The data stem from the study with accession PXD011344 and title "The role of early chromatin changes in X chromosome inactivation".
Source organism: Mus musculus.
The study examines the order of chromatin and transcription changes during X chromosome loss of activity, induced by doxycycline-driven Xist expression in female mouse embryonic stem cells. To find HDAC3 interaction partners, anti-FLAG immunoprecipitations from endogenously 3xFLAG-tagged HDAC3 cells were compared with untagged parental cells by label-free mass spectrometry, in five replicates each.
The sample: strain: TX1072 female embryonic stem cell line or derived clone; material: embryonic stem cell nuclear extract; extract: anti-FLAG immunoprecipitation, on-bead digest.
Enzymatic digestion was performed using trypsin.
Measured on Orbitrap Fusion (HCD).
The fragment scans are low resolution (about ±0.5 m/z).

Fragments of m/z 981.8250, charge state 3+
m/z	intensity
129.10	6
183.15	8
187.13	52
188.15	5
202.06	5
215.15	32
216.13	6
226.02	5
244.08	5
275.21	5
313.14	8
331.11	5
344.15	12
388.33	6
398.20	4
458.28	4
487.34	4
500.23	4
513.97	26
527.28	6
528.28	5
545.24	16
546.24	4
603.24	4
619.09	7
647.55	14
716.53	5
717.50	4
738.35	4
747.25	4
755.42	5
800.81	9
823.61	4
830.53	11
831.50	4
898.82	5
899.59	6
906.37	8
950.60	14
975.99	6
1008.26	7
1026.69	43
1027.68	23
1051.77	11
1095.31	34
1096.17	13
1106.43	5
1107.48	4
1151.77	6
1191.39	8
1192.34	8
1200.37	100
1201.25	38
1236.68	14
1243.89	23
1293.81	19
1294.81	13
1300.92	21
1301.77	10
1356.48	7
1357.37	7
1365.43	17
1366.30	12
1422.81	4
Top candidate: TLENSPISSCDTSDAEGPLPVNSAAVLKK 99%
Formula: C124H207N33O47S | Matched intensity: 72% | Bonds covered: 16 of 28 | Source protein: Actin filament-associated protein 1 (Afap1, Q80YS6) | Neutral mass: 2942.453 Da
Peak assignments: 275.21 (y2+); 388.33 (y3+); 487.34 (y4+); 716.53 (y7+); 830.53 (y8+); 1026.69 (y10+); 513.97 (y10++); 1236.68 (y12+); 619.09 (y12++); 1293.81 (y13+); 647.55 (y13++); 1422.81 (y14+); 1051.77 (y21++); 1095.31 (y22++); 1151.77 (y23++); 1200.37 (y24++); 800.81 (y24+++); 1243.89 (y25++); 1300.92 (y26++); 1365.43 (y27++); 215.15 (b2+); 344.15 (b3+); 458.28 (b4+); 545.24 (b5+); 755.42 (b7+); 129.10 (y1-H2O+); 527.28 (b5-H2O+); 950.60 (b19-H2O++); 187.13 (a2+); 546.24 (b5+ 13C); 831.50 (y8+ 13C); 1027.68 (y10+ 13C); 1294.81 (y13+ 13C)